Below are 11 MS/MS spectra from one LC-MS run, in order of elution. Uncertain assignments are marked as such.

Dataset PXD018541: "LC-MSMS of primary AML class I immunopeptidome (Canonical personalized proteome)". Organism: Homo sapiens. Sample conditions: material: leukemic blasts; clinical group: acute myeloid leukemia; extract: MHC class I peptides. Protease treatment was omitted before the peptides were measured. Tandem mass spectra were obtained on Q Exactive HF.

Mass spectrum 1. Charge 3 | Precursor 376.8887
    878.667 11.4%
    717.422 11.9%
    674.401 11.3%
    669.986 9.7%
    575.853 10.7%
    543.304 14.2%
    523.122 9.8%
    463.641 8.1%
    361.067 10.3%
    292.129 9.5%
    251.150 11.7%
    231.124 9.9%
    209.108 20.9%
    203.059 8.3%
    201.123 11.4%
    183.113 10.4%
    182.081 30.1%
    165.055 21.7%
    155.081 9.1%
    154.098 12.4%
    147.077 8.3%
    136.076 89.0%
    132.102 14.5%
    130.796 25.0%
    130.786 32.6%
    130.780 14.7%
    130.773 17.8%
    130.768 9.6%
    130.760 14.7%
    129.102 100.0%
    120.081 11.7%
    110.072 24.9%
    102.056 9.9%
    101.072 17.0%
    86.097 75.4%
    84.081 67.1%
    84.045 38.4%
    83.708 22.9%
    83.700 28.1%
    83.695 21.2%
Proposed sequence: no reliable match

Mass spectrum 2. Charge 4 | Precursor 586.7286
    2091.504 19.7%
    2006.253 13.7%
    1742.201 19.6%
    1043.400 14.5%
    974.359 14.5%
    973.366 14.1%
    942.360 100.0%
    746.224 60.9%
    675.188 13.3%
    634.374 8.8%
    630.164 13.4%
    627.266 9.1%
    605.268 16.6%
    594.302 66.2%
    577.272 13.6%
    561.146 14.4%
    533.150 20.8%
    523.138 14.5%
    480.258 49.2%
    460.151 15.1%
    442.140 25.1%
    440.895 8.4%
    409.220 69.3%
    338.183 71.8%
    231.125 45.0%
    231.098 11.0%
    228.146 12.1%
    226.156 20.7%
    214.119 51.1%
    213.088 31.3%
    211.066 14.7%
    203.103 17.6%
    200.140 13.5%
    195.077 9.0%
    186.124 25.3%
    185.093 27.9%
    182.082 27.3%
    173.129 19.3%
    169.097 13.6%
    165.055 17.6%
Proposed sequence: unidentified

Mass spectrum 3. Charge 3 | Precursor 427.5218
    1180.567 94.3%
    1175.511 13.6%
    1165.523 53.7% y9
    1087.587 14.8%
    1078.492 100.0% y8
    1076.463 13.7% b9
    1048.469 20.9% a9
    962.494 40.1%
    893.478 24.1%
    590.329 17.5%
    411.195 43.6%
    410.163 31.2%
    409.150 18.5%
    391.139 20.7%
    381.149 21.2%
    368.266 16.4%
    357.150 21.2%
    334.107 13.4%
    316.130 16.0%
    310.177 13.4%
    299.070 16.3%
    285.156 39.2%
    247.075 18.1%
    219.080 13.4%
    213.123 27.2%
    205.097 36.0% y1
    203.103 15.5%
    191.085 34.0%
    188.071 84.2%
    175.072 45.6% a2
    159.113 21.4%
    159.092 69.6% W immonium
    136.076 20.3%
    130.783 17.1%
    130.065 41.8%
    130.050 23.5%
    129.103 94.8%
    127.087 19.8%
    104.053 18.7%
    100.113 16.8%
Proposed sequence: DSSREERESW
Confidence: 65%

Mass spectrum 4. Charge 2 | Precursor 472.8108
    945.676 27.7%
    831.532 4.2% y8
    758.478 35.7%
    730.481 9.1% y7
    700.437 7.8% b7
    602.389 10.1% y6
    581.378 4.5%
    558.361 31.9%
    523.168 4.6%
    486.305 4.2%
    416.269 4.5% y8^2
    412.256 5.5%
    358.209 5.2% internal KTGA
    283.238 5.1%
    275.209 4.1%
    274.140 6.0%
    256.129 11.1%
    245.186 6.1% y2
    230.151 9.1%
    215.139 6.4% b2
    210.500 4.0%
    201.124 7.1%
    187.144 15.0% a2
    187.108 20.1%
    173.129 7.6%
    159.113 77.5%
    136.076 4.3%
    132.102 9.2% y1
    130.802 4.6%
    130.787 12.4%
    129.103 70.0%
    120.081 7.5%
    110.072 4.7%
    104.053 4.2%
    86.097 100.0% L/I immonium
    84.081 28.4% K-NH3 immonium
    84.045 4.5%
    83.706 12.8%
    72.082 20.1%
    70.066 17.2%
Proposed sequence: ITKTGAKLL
Confidence: 85%

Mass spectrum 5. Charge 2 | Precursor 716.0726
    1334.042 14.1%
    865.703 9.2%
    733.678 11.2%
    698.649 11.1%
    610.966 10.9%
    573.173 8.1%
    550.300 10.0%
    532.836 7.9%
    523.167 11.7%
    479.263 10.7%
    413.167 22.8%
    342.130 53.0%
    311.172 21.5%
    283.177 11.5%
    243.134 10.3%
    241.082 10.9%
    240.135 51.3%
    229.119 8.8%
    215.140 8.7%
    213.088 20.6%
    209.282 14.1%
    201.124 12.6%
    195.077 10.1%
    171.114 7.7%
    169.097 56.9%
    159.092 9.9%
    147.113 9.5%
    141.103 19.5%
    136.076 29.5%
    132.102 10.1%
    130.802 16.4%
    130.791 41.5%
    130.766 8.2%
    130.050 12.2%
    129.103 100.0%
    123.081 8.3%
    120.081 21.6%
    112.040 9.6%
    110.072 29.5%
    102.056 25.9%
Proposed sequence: unknown

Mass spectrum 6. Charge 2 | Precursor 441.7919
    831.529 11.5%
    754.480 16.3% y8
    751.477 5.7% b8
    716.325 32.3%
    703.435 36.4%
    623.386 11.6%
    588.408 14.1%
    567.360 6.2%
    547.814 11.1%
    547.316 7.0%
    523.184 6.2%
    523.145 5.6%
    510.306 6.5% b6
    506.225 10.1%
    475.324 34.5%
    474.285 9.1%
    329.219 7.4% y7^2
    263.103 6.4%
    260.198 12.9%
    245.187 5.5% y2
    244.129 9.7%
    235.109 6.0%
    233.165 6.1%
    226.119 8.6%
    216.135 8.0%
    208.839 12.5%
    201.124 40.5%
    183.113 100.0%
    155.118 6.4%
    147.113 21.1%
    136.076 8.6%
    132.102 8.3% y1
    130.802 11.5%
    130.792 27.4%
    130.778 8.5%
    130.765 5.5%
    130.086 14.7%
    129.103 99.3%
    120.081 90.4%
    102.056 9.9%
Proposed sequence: KPGGGLKLL
Confidence: 40%
Competing matches: KPNVKALL [40%]; KNVAPLKL [10%]
Apparently also in the isolation window: EVFDKDLSKLK (3+), giving y1 (147.113), y2 (260.198), y4 (475.324), y5 (588.408), y6 (703.435), y7 (831.529)

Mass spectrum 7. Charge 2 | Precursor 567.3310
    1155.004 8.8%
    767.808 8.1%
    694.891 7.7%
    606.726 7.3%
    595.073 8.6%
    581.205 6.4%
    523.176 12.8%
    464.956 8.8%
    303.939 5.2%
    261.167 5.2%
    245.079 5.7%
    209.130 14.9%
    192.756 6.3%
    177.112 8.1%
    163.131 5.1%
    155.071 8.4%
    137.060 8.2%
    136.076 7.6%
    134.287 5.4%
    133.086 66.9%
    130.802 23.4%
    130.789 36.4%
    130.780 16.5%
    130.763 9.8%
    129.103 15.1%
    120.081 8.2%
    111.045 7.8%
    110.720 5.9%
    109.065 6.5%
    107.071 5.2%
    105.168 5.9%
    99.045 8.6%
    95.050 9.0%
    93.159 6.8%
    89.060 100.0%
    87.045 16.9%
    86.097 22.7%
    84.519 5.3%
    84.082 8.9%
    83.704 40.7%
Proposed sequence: unassigned

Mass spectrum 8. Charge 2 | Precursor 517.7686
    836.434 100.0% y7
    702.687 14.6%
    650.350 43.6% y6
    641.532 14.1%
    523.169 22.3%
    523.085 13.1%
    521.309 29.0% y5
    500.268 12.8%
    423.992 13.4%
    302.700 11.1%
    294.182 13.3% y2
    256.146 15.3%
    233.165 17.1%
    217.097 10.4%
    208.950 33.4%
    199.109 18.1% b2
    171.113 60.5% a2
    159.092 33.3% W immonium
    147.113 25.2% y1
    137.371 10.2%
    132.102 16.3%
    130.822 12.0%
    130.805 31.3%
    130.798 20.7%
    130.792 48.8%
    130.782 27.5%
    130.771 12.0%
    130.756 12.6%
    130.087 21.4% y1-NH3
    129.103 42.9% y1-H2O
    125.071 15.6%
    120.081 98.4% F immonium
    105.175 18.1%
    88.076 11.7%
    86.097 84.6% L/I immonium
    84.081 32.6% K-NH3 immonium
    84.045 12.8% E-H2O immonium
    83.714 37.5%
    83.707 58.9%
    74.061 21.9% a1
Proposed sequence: TPWEGGLFK
Confidence: 95%

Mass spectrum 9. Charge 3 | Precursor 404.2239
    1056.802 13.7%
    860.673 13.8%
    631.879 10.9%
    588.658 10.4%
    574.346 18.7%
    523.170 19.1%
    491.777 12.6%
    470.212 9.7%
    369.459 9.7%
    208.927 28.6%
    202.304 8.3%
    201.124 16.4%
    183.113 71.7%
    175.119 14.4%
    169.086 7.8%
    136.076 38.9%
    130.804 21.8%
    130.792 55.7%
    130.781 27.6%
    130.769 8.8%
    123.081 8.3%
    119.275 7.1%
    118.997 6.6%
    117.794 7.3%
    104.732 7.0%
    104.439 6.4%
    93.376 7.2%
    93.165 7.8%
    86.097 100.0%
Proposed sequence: not identified

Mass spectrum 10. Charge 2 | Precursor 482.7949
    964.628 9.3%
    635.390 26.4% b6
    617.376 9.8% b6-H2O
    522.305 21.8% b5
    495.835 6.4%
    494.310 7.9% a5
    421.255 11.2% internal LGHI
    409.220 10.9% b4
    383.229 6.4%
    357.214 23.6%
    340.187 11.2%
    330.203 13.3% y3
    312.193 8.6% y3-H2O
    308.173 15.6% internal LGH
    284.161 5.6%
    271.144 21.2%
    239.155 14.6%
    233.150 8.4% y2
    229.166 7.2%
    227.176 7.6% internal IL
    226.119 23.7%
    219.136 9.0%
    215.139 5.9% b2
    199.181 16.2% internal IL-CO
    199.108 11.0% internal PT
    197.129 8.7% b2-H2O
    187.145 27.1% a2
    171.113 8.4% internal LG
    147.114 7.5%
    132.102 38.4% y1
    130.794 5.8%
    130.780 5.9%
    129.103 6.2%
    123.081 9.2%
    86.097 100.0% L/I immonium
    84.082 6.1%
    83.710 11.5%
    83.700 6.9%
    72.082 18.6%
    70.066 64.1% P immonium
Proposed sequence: TLGHILPTL
Confidence: 98%

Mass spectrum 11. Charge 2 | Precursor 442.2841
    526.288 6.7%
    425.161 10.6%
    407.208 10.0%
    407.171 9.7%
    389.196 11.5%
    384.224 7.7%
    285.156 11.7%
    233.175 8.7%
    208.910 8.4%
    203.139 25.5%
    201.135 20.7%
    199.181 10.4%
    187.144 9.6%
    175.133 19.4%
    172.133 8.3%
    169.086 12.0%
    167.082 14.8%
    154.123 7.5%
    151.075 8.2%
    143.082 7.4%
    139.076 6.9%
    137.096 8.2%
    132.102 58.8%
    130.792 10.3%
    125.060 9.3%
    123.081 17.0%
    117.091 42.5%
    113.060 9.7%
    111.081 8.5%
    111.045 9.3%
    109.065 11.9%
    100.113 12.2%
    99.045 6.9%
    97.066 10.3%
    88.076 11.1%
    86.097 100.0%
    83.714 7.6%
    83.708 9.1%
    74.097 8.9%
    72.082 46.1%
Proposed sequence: unknown